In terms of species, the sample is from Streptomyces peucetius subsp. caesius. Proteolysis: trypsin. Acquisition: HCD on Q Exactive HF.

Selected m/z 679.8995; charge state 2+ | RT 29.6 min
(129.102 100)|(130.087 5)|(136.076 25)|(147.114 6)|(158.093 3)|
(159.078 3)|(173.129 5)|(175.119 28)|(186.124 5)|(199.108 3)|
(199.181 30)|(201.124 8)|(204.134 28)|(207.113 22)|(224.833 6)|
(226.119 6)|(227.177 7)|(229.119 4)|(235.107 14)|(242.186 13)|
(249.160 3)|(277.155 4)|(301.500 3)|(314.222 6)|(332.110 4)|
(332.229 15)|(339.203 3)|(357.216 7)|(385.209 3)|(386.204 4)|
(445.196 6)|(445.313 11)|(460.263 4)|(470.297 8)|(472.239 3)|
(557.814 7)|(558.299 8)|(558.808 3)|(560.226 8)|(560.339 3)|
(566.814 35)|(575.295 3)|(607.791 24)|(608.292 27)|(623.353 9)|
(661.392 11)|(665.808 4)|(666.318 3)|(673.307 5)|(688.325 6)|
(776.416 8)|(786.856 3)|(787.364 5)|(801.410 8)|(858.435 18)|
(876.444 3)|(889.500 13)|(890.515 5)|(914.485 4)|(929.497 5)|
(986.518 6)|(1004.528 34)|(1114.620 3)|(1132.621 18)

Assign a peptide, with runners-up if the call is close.
ILKDLDTDIKGK (99%)

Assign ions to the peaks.
147.114 -> y1, 204.134 -> y2, 332.229 -> y3, 445.313 -> y4, 560.339 -> y5, 661.392 -> y6, 776.416 -> y7, 889.500 -> y8, 1004.528 -> y9, 1132.621 -> y10, 566.814 -> y10^2, 623.353 -> y11^2, 227.177 -> b2, 470.297 -> b4, 914.485 -> b8, 129.102 -> y1-H2O, 130.087 -> y1-NH3, 186.124 -> y2-H2O, 314.222 -> y3-H2O, 986.518 -> y9-H2O, 1114.620 -> y10-H2O, 557.814 -> y10-H2O^2, 558.299 -> y10-NH3^2, 199.181 -> a2, 332.110 -> int DTD, 357.216 -> int LKD, 445.196 -> int DLDT, 472.239 -> int KDLD